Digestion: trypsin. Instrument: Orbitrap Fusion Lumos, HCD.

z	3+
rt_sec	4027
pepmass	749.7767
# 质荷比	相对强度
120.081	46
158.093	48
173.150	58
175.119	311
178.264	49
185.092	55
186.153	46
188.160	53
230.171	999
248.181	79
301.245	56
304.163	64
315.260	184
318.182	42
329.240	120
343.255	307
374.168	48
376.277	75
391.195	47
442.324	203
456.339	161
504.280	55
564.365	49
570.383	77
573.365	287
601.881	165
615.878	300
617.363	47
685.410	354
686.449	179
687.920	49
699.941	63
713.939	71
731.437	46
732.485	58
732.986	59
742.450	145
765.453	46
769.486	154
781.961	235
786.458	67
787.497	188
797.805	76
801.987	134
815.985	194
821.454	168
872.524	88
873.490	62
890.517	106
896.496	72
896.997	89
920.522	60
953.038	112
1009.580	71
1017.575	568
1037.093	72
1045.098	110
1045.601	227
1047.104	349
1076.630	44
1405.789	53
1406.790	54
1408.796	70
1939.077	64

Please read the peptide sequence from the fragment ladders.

The precursor's neutral mass is 2246.308 Da, given m/z 749.7767 and charge 3+.

Stepping through the y ions from the C-terminus, beginning from water plus a proton (19.018):
y1 175.119: +156.101 = R
y2 304.163: +129.044 = E
y3 391.195: +87.032 = S
y4 504.280: +113.085 = L/I
y5 617.363: +113.083 = L/I
y7 821.454: +204.091 = a gap that could be F + G
y8 920.522: +99.068 = V
y9 1017.575: +97.053 = P
Intact peptide (MH+) less the final y ion: 1229.74 = residues not identified by this step

The b series goes from the N-terminus, and its starting value is a proton (1.007):
b1 343.255: +342.248 = L/I with the terminal +229.16
b2 456.339: +113.084 = L/I
b3 570.383: +114.044 = N
b4 685.410: +115.027 = D
b5 786.458: +101.048 = T
b6 873.490: +87.032 = S

Joining the ladders at b 873.490 and y 1017.575: 357.26 = K(+229.16)

These steps get as far as [+229.1629]-LLNDTSK[+229.1629]PV{204.091}LLSER, leaving the gaps open. Read L as L or I.

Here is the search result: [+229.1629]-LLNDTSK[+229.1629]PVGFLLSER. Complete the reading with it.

204.091 = GF (calculated 204.090)
Whole peptide: calculated 2246.304 Da, measured 2246.308.

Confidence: 0.99
Annotated peaks:
whole tag: 230.171
y9: 1017.575
b4: 685.410
y1: 175.119
b1: 343.255
b7 2+: 615.878
y12 2+: 781.961
b11 2+: 815.985
a1: 315.260
y7: 821.454
b2: 456.339
b10 2+: 742.450
y15 2+: 953.038
y14 2+ 13C: 896.997
b12 2+: 872.524
b3: 570.383
y14 2+: 896.496
b9 2+: 713.939
b5: 786.458
y2: 304.163
b6: 873.490
y8: 920.522
y4: 504.280
y10 2+: 687.920
y3-NH3: 374.168
y1-NH3: 158.093
y5: 617.363
y3: 391.195
imm F: 120.081
y11 2+: 731.437
internal-GFL: 318.182